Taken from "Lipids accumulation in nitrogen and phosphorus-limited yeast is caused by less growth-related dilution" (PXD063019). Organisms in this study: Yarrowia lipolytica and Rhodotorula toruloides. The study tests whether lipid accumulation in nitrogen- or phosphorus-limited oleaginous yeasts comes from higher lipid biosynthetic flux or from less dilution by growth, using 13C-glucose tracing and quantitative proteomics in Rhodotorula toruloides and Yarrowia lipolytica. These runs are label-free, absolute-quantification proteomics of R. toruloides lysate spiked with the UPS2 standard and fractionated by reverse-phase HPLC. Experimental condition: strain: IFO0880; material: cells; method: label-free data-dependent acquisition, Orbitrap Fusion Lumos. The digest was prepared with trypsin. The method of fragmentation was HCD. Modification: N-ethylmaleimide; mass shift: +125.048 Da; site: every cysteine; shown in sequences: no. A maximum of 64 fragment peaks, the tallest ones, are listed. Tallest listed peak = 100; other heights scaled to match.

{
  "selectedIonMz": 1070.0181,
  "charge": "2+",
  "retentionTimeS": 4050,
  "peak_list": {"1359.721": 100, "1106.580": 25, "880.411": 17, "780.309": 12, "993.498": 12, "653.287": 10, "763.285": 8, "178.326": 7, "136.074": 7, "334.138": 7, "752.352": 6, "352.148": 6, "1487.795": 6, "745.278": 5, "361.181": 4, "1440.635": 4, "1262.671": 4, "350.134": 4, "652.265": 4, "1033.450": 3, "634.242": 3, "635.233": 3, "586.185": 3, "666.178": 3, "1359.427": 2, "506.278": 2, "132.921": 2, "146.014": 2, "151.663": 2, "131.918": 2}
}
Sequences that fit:
1. STYADNQPGVLIQVYEGER: almost certain
Chemical formula: C93H143N25O33
Monoisotopic mass: 2138.0280 Da
Bond coverage: 10 of 18
Neutral mass: 2138.022 Da
Specificity: one end was not made by the enzyme
Residues whose order the peaks leave open: S1-Y3, A4-N6, G9-V10, Y15-E16, G17-R19
Ions assigned: 361.181: y3 +GER, 653.287: y5 +YE, 752.352: y6 +V, 880.411: y7 +Q, 993.498: y8 +I, 1106.580: y9 +L, 1262.671: y11 +GV, 1359.721: y12 +P, 1487.795: y13 +Q, 352.148: b3 +STY, 780.309: b7, 1033.450: b10 +PGV, 334.138: b3-H2O, 634.242: b6-H2O, 635.233: b6-NH3, 763.285: b7-NH3, 350.134: YAD internal, 136.074: imm Y